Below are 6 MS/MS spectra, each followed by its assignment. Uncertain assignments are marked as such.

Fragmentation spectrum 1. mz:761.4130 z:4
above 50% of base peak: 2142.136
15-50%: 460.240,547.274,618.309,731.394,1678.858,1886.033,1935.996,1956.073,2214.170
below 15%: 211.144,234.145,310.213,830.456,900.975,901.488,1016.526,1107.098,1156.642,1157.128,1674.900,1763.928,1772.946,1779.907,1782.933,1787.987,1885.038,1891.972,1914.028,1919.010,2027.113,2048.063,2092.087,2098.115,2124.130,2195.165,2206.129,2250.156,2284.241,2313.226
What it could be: no confident match

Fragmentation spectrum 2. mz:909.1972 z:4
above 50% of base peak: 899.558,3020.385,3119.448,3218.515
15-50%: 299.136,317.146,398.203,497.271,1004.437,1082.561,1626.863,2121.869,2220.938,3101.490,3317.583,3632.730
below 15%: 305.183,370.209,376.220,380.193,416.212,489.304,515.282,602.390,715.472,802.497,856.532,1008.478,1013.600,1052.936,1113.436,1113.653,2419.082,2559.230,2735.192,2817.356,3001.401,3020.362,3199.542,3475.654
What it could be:
  ASGTVVVSDSGDFASIGQYKPQDATTNPSLILAASK, carrying a potassium ion in place of a proton (+37.956 Da) at an undetermined site (0.40)
Fragment ions:
| m/z | ion |
|---|---|
| 3119.448 | y(30) |
| 3218.515 | y(31) |
| 899.558 | y(9) |
| 3020.385 | y(29) |
| 398.203 | b(5)-H2O |
| 3317.583 | y(32) |
| 299.136 | b(4)-H2O |
| 3101.490 | y(30)-H2O |
| 497.271 | b(6)-H2O |
| 1626.863 | y(16) |
| 317.146 | b(4) |
| 1004.437 | b(20)²⁺ |
| 416.212 | b(5) |
| 376.220 | y(4) |
| 515.282 | b(6) |
| 489.304 | y(5) |
| 3475.654 | y(34) |
| 1013.600 | y(10) |
| 602.390 | y(6) |
| 1113.436 | b(12) |
| 802.497 | y(8) |
| 2419.082 | b(24) |
| 305.183 | y(3) |
| 2735.192 | b(27) |
| 715.472 | y(7) |

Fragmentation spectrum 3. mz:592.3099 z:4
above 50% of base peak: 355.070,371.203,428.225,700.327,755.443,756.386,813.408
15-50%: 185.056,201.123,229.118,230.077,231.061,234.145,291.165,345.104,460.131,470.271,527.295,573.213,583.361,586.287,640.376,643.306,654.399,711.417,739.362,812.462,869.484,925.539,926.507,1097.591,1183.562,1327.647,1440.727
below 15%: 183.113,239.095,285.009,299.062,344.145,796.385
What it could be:
  [Carbamidomethyl]-DDGKLNLILDDGGDLTALVHSK (0.50)
  DDGK[Carbamidomethyl]LNLILDDGGDLTALVHSK (0.05)
The peaks do not settle the modification site.
Fragment ions (best match):
| m/z | ion |
|---|---|
| 813.408 | b(7) |
| 700.327 | b(6) |
| 371.203 | y(3) |
| 755.443 | y(7) |
| 654.399 | y(6) |
| 231.061 | internal DD |
| 345.104 | b(3) |
| 1440.727 | y(14) |
| 201.123 | internal LD-CO |
| 230.077 | internal DGG |
| 583.361 | y(5) |
| 470.271 | y(4) |
| 229.118 | internal LD |
| 1327.647 | y(13) |
| 586.287 | b(5) |
| 234.145 | y(2) |
| 926.507 | b(8) |
| 1097.591 | y(11) |
| 796.385 | b(7)-NH3 |
| 344.145 | internal LDD |

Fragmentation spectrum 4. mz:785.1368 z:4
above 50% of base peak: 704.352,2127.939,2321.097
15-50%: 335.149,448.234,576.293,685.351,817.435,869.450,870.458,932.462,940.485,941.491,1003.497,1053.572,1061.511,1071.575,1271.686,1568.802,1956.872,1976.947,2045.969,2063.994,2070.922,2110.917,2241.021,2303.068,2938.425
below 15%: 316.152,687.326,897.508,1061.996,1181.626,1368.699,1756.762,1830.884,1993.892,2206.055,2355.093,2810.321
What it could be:
  AQKDELVLLGNSLENVSQSAADIQQIC[Carbamidomethyl]R, carrying a potassium ion in place of a proton (+37.956 Da) at an undetermined site (0.90)
Protein: Large ribosomal subunit protein uL6 alpha-beta domain-containing protein (BJF96_g2285, A0A2J8ETP8); Residues: 141-168; Protein's organism: Verticillium dahliae
Fragment ions:
| m/z | ion |
|---|---|
| 2321.097 | b(22) |
| 2127.939 | y(19) |
| 704.352 | y(5) |
| 2938.425 | y(26) |
| 576.293 | y(4) |
| 932.462 | y(7) |
| 1003.497 | y(8) |
| 2241.021 | y(20) |
| 817.435 | y(6) |
| 1976.947 | b(18) |
| 448.234 | y(3) |
| 2063.994 | b(19) |
| 2070.922 | y(18) |
| 2045.969 | b(19)-H2O |
| 685.351 | b(6) |
| 335.149 | y(2) |
| 2303.068 | b(22)-H2O |
| 2110.917 | y(19)-NH3 |
| 1956.872 | y(17) |
| 687.326 | y(5)-NH3 |
| 2810.321 | y(25) |
| 897.508 | b(8) |
| 1756.762 | y(15) |
| 1830.884 | b(17)-H2O |
| 2206.055 | b(21) |

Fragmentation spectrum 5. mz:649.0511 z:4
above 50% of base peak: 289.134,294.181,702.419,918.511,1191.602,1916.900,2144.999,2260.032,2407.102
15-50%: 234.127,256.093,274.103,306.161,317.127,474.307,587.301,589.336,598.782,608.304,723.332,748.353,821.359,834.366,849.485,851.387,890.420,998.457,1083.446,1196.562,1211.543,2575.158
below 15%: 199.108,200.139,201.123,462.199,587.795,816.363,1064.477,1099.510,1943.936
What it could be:
  WFDSNYH[Carbamidomethyl]YVKPTFQDGQEFK (0.35)
  WFDSNYHYVK[Carbamidomethyl]PTFQDGQEFK (0.15)
  [Carbamidomethyl]-WFDSNYHYVKPTFQDGQEFK (0.15)
  WFD[Carbamidomethyl]SNYHYVKPTFQDGQEFK (0.05)
The peaks do not settle the modification site.
Fragment ions (best match):
| m/z | ion |
|---|---|
| 2407.102 | y(19) |
| 2260.032 | y(18) |
| 294.181 | y(2) |
| 2144.999 | y(17) |
| 723.332 | y(6) |
| 608.304 | y(5) |
| 998.457 | y(8) |
| 1196.562 | y(10) |
| 306.161 | a(2) |
| 834.366 | y(7)-NH3 |
| 598.782 | y(10)²⁺ |
| 851.387 | y(7) |
| 816.363 | b(19)³⁺ |
| 1099.510 | y(9) |
| 1943.936 | y(15) |
| 462.199 | internal GQEF |
| 199.108 | internal PT |

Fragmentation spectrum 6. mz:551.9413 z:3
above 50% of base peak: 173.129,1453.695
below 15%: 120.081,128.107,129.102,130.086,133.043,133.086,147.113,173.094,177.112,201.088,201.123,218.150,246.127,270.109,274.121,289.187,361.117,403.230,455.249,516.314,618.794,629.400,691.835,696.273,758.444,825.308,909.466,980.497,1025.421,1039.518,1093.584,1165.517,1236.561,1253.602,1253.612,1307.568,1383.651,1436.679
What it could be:
  SIAEC[Carbamidomethyl]LAEELINAAK with a sodium ion in place of a proton (+21.982 Da); the site is not settled (0.90)
Protein: Small ribosomal subunit protein uS7 domain-containing protein (BJF96_g4086, A0A2J8ECA0); Residues: 176-190; Protein's organism: Verticillium dahliae
Fragment ions:
| m/z | ion |
|---|---|
| 173.129 | a(2) |
| 1453.695 | y(13) |
| 201.123 | b(2) |
| 1253.612 | y(11) |
| 980.497 | y(9) |
| 516.314 | y(5) |
| 147.113 | y(1) |
| 403.230 | y(4) |
| 361.117 | internal AEC[Carbamidomethyl] |
| 218.150 | y(2) |
| 129.102 | y(1)-H2O |
| 1436.679 | b(13) |
| 133.043 | imm C(cam) |
| 201.088 | internal AE |
| 130.086 | y(1)-NH3 |
| 629.400 | y(6) |
| 173.094 | internal AE-CO |
| 1093.584 | y(10) |
| 289.187 | y(3) |
| 691.835 | y(12)²⁺ |
| 909.466 | y(8) |
| 1025.421 | b(9) |
| 246.127 | internal C[Carbamidomethyl]L-CO |
| 758.444 | y(7) |
| 618.794 | y(11)-NH3²⁺ |
| 274.121 | internal C[Carbamidomethyl]L |

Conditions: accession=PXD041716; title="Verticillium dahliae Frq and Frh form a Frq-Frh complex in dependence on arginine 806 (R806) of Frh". Species of origin: Verticillium dahliae JR2. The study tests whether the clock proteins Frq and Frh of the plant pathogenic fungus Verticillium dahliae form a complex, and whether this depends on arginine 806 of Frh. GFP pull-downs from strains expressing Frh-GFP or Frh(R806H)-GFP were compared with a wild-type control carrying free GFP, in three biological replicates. Mycelia grown 2 days in simulated xylem medium in light; GFP-trap pull-down; chloroform-methanol extraction; trypsin digestion with RapiGest; StageTip cleanup; LC-MS/MS on Q Exactive HF (HCD); MaxQuant/Perseus label-free analysis. Proteins were cut into peptides with trypsin. These spectra were measured on Q Exactive HF. Processing: isotope clusters collapsed and converted to charge 1; other peaks left as measured.